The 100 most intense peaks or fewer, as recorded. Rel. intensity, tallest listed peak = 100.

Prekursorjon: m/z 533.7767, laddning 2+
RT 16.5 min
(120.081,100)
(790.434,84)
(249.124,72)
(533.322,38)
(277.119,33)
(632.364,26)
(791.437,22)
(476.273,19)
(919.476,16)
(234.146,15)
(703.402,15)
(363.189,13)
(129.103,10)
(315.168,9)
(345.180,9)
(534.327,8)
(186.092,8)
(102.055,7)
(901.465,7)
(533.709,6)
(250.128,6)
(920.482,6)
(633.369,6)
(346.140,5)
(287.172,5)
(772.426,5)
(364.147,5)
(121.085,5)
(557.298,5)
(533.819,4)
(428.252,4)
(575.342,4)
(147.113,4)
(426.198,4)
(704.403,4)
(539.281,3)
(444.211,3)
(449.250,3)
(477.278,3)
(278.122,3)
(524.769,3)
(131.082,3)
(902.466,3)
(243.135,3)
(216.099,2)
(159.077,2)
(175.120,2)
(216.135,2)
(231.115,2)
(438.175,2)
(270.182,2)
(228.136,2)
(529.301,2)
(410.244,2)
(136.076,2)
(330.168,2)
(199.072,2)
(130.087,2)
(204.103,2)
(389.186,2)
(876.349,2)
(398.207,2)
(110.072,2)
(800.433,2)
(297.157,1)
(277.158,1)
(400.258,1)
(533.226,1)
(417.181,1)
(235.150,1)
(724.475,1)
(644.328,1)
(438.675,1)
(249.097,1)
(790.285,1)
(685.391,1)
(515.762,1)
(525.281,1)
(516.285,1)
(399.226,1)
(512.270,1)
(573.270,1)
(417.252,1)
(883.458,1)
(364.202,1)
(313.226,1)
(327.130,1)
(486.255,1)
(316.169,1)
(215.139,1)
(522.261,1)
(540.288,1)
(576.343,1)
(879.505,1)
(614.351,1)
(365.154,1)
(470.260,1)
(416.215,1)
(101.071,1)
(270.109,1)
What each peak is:
mz,ion
102.055,imm E
120.081,imm F
121.085,imm F 13C
129.103,y1-H2O
130.087,y1-NH3
131.082,internal-SA-CO
147.113,y1
159.077,internal-SA
215.139,internal-IE-CO
216.099,internal-SAG
216.135,y2-H2O
228.136,internal-AGV
234.146,y2
235.150,y2 13C
243.135,internal-IE
249.124,a2
250.128,a2 13C
270.182,internal-GVI
277.119,b2
278.122,b2 13C
315.168,internal-SAGV
316.169,internal-SAGV 13C
330.168,internal-IES
345.180,y3-H2O
346.140,b3-H2O
363.189,y3
399.226,internal-GVIE
417.181,b4-H2O
476.273,y4
477.278,y4 13C
524.769,parent-H2O(2+)
573.270,b6-H2O
575.342,y5
576.343,y5 13C
614.351,y6-H2O
632.364,y6
633.369,y6 13C
685.391,y7-H2O
703.402,y7
704.403,y7 13C
772.426,y8-H2O
790.434,y8
791.437,y8 13C
901.465,y9-H2O
902.466,y9-H2O 13C
919.476,y9
920.482,y9 13C
Candidates:
#1 FESAGVIESK	high, 99%
Modified residues: none; Calculated monoisotopic mass: 1065.5342 Da; Share of listed intensity explained: 78%; Measured neutral mass: 1065.539 Da; Stretches of unproven order: none

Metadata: Organism: Desulfofundulus sp. TPOSR. Experimental condition: strain: TPOSR (DSM 110707); genome: GCF_011393055.1; material: cells; treatment: lactate (20 mM) as electron donor; time: mid-exponential phase. The proteins underwent trypsin digestion. Acquisition: HCD on Orbitrap Exploris 480.